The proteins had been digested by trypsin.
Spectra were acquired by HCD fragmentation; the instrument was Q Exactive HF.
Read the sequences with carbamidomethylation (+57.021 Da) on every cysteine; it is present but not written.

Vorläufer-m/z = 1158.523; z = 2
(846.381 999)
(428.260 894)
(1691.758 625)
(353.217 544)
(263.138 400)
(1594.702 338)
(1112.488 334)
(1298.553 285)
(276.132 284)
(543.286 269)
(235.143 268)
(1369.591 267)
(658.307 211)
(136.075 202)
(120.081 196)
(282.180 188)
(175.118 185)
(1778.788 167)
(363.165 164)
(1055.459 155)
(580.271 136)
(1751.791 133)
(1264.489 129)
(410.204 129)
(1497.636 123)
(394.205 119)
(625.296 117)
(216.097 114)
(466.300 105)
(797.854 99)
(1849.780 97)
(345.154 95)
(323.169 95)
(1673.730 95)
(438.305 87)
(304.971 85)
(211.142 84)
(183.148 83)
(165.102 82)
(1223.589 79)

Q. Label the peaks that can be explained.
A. 120.081 (imm(F)), 136.075 (imm(Y)), 175.118 (y1), 216.097 (int(QS)), 235.143 (a2), 263.138 (b2), 276.132 (int(FQ)), 323.169 (int(PPGA)), 345.154 (int(FQS-H2O)), 363.165 (int(FQS)), 394.205 (int(PPGAA)), 410.204 (b3), 428.260 (y4), 543.286 (y5), 625.296 (b5), 658.307 (y6), 797.854 (y18++), 846.381 (y19++), 1055.459 (y11), 1112.488 (y12), 1298.553 (y14), 1369.591 (y15), 1497.636 (y17), 1594.702 (y18), 1673.730 (y19-H2O), 1691.758 (y19), 1778.788 (y20)

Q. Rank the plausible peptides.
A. VYFQSPPGAAGEGPGGADDDGPVR (0.99)